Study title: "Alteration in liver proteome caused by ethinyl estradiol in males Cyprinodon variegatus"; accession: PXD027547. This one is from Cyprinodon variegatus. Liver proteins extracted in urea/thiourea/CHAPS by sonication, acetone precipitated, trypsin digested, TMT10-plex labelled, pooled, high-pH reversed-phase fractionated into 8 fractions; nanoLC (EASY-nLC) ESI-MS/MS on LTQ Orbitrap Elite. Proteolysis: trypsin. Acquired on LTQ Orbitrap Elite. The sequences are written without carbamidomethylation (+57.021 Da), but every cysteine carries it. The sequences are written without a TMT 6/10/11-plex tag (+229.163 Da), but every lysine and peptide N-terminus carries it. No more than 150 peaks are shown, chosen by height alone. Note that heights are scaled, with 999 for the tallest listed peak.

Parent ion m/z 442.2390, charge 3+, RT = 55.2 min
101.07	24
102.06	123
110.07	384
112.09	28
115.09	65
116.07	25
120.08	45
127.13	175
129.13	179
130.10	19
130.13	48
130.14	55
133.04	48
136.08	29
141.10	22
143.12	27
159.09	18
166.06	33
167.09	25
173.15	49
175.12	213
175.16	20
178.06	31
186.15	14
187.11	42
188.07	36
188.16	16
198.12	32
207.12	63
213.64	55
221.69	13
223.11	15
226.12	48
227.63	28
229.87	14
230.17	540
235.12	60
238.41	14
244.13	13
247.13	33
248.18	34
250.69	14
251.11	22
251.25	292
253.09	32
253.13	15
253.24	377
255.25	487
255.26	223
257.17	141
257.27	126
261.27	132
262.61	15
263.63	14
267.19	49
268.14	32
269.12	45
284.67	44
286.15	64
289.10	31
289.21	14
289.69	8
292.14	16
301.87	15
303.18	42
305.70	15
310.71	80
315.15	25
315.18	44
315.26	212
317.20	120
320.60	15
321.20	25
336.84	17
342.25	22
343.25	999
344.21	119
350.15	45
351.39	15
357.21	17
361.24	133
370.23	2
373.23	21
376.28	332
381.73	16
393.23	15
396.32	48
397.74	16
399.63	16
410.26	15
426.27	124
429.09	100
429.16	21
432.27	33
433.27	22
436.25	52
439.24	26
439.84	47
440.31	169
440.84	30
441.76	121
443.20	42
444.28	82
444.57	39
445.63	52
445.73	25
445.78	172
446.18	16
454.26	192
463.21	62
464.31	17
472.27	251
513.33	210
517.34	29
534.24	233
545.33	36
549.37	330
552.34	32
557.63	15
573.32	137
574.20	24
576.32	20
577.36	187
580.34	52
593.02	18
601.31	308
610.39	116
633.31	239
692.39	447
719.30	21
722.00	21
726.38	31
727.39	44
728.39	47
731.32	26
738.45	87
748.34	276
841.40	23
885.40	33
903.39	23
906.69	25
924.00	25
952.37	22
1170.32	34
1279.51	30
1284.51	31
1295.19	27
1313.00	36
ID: IPHDVACQR - 99%
Elemental formula: C53[13C]4H94N17[15N]O16S | Mass error: +2.4 ppm | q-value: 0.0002 | Observed mass: 1323.695 Da
Assignments: b1 (343.25), intact tag (230.17), b4 (692.39), immonium H (110.07), a3 (549.37), y6 (748.34), y5 (633.31), y4 (534.24), y1 (175.12), a1 (315.26), b3 (577.36), reporter (129.13), reporter (127.13), b2 (440.31), y2-NH3 (286.15), y3 (463.21), reporter (130.14), immonium C(cam) (133.04), reporter (130.13), internal-PHD (350.15), y2 (303.18), y7 (885.40), immonium R-NH3 (112.09), y6-NH3 (731.32), immonium Q (101.07), y3-NH3 (446.18)